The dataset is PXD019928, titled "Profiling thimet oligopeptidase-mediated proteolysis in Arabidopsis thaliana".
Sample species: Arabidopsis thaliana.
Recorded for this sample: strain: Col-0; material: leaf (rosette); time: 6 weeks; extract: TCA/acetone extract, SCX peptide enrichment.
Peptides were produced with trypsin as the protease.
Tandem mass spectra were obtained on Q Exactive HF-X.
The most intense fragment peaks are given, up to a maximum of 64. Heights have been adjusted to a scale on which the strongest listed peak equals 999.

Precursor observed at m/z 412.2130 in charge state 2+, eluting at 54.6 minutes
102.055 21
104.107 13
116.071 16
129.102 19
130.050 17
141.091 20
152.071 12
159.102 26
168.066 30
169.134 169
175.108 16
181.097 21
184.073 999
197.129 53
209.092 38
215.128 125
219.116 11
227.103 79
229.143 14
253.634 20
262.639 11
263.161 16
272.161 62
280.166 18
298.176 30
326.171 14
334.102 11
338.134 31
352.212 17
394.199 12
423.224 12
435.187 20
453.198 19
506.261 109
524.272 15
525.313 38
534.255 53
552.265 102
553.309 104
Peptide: EPEPVPVG - confident, 98%
Elemental formula: C37H58N8O13; Matched intensity: 19%; Organism: Arabidopsis thaliana; Observed mass: 822.411 Da; Peptide ends: one end was not made by the enzyme
Matched peaks: y2+ 175.11; y3+ 272.16; b2+ 227.10; b4+ 453.20; b5+ 552.27; b2-H2O+ 209.09; b3-H2O+ 338.13; b4-H2O+ 435.19; b5-H2O+ 534.26; a1+ 102.06; a5+ 524.27